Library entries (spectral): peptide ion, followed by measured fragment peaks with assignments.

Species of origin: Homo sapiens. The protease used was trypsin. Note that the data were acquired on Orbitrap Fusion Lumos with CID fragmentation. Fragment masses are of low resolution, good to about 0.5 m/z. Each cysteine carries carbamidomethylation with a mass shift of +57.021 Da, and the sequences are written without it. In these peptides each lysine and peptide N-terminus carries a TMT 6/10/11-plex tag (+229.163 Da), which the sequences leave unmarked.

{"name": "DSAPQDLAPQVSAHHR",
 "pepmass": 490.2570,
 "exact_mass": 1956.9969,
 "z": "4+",
 "ms2": [[226.14,11.57],[227.11,2.09],[300.86,2.97],[309.31,6.84],[311.45,2.47],[341.15,7.66],[342.16,2.61],[350.74,1.35],[364.89,11.68,"b5²⁺"],[376.10,2.90],[411.17,2.03],[413.56,1.99],[422.39,16.63,"b6²⁺"],[425.49,1.49],[432.21,2.06],[433.34,1.31],[447.92,1.39],[449.15,2.28,"y3"],[454.61,1.29],[458.71,11.11],[459.93,1.32],[461.92,1.25],[466.61,84.67,"y8²⁺"],[469.38,5.58],[470.39,3.38],[472.50,1.98],[473.30,1.47],[474.46,3.74],[475.53,2.70],[478.97,36.94,"b7²⁺"],[479.80,3.73],[480.53,37.77],[481.74,5.51],[484.94,1.31],[502.08,40.97,"y9²⁺"],[503.24,63.77,"b3"],[504.25,19.69,"b3+i"],[505.53,5.14],[514.50,24.23,"b8²⁺"],[515.31,2.02],[518.83,1.72],[525.34,1.87],[526.31,1.24],[558.60,26.46,"y10²⁺"],[559.46,2.56],[572.93,1.60],[600.33,1.45],[607.36,5.02,"y5"],[608.34,1.61,"y5+i"],[616.23,100.00,"y11²⁺"],[641.86,1.54],[653.78,3.38],[658.09,3.42],[671.17,2.10],[671.97,4.94],[680.24,12.08,"y12²⁺"],[681.02,1.92],[706.41,1.49],[707.46,1.33],[711.38,1.78],[728.60,4.41],[751.47,1.33],[843.43,4.33,"b6"],[844.39,2.46,"b6+i"]]}
Match confidence: 0.99